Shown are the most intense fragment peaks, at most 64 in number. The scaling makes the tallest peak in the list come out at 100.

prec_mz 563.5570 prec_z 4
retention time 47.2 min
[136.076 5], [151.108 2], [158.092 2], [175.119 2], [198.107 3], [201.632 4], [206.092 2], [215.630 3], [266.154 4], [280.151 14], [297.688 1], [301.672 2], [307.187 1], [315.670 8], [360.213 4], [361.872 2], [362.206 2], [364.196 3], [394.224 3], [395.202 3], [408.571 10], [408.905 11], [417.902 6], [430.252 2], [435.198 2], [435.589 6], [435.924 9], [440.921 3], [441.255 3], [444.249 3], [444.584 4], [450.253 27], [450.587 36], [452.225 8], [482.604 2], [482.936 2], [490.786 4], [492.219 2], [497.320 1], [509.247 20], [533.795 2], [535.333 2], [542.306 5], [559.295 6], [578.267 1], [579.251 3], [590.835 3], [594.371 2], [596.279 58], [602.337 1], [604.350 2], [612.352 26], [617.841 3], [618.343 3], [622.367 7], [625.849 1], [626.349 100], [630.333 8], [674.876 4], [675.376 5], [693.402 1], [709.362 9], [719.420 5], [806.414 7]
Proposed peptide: (+144.10)-REEAPSLRPAPPPISGGGYR (secure, 99%)
Modified residues: an iTRAQ 4-plex tag on the N-terminus | Molecular formula: C96[13C]3H159N30[15N]O29 | Calculated mass: 2250.1991 Da | Share of listed intensity explained: 77% | Bond coverage: 16 of 19 | From protein: Fibrinogen beta chain (FGB, P02675) | Location: 53-72 | Taxon: Homo sapiens | Stretches of unproven order: S6-R8, G18-Y19
Assignments: 136.076 [immonium Y]; 151.108 [b1++]; 158.092 [y1-NH3]; 175.119 [y1]; 198.107 [y3++]; 215.630 [b2++]; 280.151 [b3++]; 315.670 [b4++]; 361.872 [b8+++]; 364.196 [b5++]; 394.224 [b9+++]; 395.202 [y3]; 417.902 [b10+++]; 430.252 [b2]; 435.198 [y4-NH3]; 450.253 [b11+++]; 450.587 [b11+++ 13C]; 452.225 [y4]; 482.604 [b12+++]; 482.936 [b12+++ 13C]; 492.219 [y5-NH3]; 509.247 [y5]; 533.795 [b8-NH3++]; 542.306 [b8++]; 559.295 [b3]; 578.267 [y6-H2O]; 579.251 [y6-NH3]; 590.835 [b9++]; 596.279 [y6]; 602.337 [a4]; 617.841 [b10-NH3++]; 618.343 [b10-NH3++ 13C]; 622.367 [internal PSLRPA]; 626.349 [b10++]; 630.333 [b4]; 674.876 [b11++]; 675.376 [b11++ 13C]; 709.362 [y7]; 806.414 [y8]

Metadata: In terms of species, the sample is from Homo sapiens. Sample details: material: brain vessel tissue; groups in itraq mix: control and three intracranial aneurysm subgroups (pooled). Digestion protease: trypsin. Run on LTQ Orbitrap, fragmented with HCD.